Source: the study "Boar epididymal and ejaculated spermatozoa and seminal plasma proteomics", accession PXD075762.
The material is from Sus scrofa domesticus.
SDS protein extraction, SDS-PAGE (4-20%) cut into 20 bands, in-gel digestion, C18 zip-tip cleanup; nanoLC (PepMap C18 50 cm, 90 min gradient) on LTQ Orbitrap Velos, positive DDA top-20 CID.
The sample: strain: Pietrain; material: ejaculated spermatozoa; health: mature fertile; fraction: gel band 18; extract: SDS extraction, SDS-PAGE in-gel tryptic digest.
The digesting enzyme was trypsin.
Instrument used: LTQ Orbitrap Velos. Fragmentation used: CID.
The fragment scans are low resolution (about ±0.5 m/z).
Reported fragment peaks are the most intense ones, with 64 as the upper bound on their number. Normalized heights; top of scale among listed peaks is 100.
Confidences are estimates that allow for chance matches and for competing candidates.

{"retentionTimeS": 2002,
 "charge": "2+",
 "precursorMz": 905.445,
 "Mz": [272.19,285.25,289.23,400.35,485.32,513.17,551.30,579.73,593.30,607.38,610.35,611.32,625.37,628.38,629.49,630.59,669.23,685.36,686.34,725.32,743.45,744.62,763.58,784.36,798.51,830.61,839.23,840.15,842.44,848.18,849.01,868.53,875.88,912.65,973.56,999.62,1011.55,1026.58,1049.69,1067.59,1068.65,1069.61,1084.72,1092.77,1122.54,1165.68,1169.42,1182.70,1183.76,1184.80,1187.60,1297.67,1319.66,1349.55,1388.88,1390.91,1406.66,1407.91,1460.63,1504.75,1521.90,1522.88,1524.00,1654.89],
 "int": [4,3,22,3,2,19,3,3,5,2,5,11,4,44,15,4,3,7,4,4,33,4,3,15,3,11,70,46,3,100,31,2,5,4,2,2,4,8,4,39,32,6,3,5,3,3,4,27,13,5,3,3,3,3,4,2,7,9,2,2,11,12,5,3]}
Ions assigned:
y2 +NR: 289.23
y6: 685.36
y7 +V: 784.36
y10 +VAI: 1067.59
y12 +DD: 1297.67
y15^2 +QRI: 848.18
b3 +DQR: 400.35
b4 +I: 513.17
b6 +DD: 743.45
b7 +V: 842.44
b9 +AI: 1026.58
b12 +VGH: 1319.66
b13 +S: 1406.66
b14 +D: 1521.90
y2-17: 272.19
y10-18: 1049.69
y15-18^2: 839.23
b6-18: 725.32
b13-18: 1388.88
b14-17: 1504.75
a4: 485.32
b5-17 or y5-17: 611.32
y5 or b5: 628.38
b11 or y11: 1182.70
y6 isotope: 686.34
b6 isotope: 744.62
y10 isotope: 1068.65
b14 isotope: 1522.88
Assignment: DQRIDDVAIVGHSDNR - near certain
Elemental formula: C73H120N26O28 | Calculated monoisotopic mass: 1808.8765 Da | Intensity explained: 68% | Backbone bonds with an ion: 10 of 15 | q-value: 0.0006 | Protein's organism: Sus scrofa | Order not shown by the fragments: Q2-R3, A8-I9, G11-H12, N15-R16